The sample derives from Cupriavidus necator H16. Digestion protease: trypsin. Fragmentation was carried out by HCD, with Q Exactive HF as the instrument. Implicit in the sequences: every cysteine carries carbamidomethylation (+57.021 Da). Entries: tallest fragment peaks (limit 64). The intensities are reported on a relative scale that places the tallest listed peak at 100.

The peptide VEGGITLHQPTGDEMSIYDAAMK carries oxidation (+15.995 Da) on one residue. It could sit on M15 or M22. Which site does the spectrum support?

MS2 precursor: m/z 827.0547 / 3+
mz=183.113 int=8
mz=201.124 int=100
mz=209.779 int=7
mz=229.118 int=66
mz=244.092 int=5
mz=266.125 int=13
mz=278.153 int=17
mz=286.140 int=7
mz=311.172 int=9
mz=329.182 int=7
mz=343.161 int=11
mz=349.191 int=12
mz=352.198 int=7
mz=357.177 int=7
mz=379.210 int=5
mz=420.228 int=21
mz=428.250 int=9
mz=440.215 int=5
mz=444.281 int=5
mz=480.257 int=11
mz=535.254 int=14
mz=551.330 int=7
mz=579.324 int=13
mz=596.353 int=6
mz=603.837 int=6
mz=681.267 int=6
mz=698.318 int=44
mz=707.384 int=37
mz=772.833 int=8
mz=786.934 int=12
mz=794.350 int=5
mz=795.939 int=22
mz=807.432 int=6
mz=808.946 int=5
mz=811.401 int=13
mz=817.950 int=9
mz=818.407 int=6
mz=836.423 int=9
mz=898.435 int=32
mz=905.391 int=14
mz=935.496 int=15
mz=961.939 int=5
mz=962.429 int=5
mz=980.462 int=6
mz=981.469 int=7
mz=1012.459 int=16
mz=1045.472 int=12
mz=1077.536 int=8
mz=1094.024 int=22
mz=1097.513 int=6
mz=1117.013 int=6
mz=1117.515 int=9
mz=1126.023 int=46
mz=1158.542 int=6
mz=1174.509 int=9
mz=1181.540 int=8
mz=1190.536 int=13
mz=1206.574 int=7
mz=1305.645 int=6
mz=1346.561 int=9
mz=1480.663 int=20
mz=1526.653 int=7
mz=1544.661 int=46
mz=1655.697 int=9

The site of modification is M15; the peptide is VEGGITLHQPTGDEM[Oxidation]SIYDAAMK. Placement on M15 fits y(4) at 420.228, y(6) at 698.318 and y(8) at 898.435; placement on M22 does not.

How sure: confident
Matched peaks: a(2) at 201.124, b(2) at 229.118, internal EGG at 244.092, internal HQ at 266.125, y(2) at 278.153, b(3) at 286.140, internal GGIT at 329.182, b(4) at 343.161, y(3) at 349.191, internal TLH at 352.198, internal EGGI at 357.177, internal LHQ at 379.210, y(4) at 420.228, internal TLHQ at 480.257, y(5) at 535.254, y(6) at 698.318, y(14)²⁺ at 772.833, b(8) at 807.432, y(7) at 811.401, y(8) at 898.435, y(16)²⁺ at 905.391, b(9) at 935.496, y(17)²⁺ at 961.939, y(18)-CH4SO²⁺ at 980.462, y(9)-CH4SO at 981.469, y(18)²⁺ at 1012.459, y(9) at 1045.472, y(21)-CH4SO²⁺ at 1094.024, y(20)²⁺ at 1097.513, y(21)-H2O²⁺ at 1117.013, y(21)-NH3²⁺ at 1117.515, y(21)²⁺ at 1126.023, y(22)-CH4SO²⁺ at 1158.542, y(10) at 1174.509, y(22)-H2O²⁺ at 1181.540, y(22)²⁺ at 1190.536, b(13) at 1305.645, y(12) at 1346.561, y(14)-CH4SO at 1480.663, y(14)-H2O at 1526.653, y(14) at 1544.661, y(15)-NH3 at 1655.697